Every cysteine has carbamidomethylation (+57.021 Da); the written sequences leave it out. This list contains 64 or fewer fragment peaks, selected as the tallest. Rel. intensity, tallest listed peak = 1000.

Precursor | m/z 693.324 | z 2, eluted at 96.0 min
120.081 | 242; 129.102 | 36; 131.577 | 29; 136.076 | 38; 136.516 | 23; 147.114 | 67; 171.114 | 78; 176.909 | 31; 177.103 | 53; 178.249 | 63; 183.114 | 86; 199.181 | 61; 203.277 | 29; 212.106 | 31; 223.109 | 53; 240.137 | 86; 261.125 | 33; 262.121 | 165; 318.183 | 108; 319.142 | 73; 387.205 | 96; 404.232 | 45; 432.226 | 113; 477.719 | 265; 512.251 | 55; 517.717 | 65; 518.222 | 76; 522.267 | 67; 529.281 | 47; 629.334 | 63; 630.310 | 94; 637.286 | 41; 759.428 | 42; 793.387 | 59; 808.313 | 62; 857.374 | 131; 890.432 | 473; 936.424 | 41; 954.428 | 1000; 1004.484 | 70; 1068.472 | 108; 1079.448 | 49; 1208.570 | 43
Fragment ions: 147.114 -> y1 | 522.267 -> y4 | 637.286 -> y5 | 857.374 -> y7 | 954.428 -> y8 | 477.719 -> y8++ | 1068.472 -> y9 | 171.114 -> b2 | 318.183 -> b3 | 432.226 -> b4 | 529.281 -> b5 | 129.102 -> y1-H2O | 630.310 -> y6-CH4SO | 890.432 -> y8-CH4SO | 936.424 -> y8-H2O | 1208.570 -> y11-CH4SO | 512.251 -> b5-NH3 | 404.232 -> a4 | 212.106 -> NP internal | 261.125 -> PY internal | 262.121 -> FN internal | 319.142 -> GFN internal | 120.081 -> imm(F) | 136.076 -> imm(Y)
Peptide: LGFNPYGDM[Oxidation]VEK
Confidence: 0.99
Runners-up: -
Backbone bonds with an ion: 7 of 11; Order not shown by the fragments: L1-G2, Y6-G7, M9-E11

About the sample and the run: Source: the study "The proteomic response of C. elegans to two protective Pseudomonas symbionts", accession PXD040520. Source organism: Caenorhabditis elegans. Experimental condition: material: whole body; genotype: wild type; treatment: Pseudomonas lurida MYb11; time: 12 h post L4 (young adult); medium: peptone-free medium plates. Proteolytic enzyme: trypsin. The mass spectrometer used was Orbitrap Fusion Lumos, with HCD as the fragmentation method.